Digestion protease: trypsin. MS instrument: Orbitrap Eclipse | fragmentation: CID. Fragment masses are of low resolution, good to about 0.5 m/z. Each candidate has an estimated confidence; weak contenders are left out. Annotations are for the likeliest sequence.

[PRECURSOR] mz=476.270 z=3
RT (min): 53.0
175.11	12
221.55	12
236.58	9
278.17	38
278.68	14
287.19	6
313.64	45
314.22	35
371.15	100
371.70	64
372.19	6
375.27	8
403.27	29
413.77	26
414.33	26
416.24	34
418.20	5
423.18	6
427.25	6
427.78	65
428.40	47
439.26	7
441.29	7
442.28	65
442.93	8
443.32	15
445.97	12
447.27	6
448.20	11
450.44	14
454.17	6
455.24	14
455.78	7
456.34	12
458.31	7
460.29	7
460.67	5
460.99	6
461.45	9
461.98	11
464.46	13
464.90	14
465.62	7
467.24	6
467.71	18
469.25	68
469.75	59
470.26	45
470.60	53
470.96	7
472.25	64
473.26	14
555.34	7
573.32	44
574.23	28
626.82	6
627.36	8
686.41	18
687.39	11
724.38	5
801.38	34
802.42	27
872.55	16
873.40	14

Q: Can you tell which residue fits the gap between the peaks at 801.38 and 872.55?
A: The gap amounts to 71.17; the matching residue is alanine (A) at residue mass 71.04.

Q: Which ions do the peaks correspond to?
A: 175.11 (y1 +R), 375.27 (y3 +AE), 472.25 (y4 +P), 573.32 (y5 +T), 686.41 (y6 +L), 801.38 (y7 +D), 872.55 (y8 +A), 442.28 (b1 +(+304.21)-H), 555.34 (b2 +L), 313.64 (b3++ +A), 371.15 (b4++ +D), 427.78 (b5++ +L), 626.82 (b9++), 454.17 (y4-H2O), 455.24 (y4-NH3), 469.25 (b6-H2O++), 414.33 (a1), 278.17 (b2++ or y5-H2O++), 473.26 (y4 isotope)

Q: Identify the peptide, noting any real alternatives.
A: (+304.21)-HLADLTPAER (99%)

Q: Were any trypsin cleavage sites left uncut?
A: No.

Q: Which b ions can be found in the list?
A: b1, b2, b3, b4, b5 and b9.

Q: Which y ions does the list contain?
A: y1, y3, y4, y5, y6, y7 and y8.